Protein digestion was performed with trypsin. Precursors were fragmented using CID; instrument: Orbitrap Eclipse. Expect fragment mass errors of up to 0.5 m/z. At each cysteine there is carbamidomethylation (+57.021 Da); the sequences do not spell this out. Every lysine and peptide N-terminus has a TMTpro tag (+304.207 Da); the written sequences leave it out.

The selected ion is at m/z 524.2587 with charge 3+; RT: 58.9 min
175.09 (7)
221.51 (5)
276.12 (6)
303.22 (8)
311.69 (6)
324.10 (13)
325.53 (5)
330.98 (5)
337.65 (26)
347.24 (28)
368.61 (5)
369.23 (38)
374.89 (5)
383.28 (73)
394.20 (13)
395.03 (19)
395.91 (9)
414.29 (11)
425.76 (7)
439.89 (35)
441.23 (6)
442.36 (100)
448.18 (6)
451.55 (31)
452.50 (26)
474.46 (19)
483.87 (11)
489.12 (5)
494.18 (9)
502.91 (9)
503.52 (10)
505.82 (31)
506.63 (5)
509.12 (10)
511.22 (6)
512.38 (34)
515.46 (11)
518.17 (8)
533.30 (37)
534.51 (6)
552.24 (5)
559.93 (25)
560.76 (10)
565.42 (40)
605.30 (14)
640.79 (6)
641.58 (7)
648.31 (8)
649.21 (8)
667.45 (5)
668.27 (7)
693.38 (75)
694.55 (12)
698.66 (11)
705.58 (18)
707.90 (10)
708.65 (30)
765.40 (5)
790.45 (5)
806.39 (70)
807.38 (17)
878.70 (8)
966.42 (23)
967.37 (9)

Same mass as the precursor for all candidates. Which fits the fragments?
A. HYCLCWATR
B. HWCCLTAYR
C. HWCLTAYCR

A, which is HYCLCWATR. A count of matched b and y ions gives 19 for A, 8 for B and 7 for C.

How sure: 99%
Matched peaks:
| m/z | ion |
|---|---|
| 175.09 | y1 |
| 276.12 | y2 |
| 303.22 | b2^2+ |
| 347.24 | y3 |
| 383.28 | b3^2+ |
| 414.29 | a1 |
| 439.89 | b4^2+ |
| 442.36 | b1 |
| 483.87 | y7^2+ |
| 533.30 | y4 |
| 565.42 | y8^2+ |
| 605.30 | b2 |
| 648.31 | b7^2+ |
| 693.38 | y5 |
| 694.55 | y5 M+1 |
| 765.40 | b3 |
| 806.39 | y6 |
| 807.38 | y6 M+1 |
| 966.42 | y7 |
| 967.37 | y7 M+1 |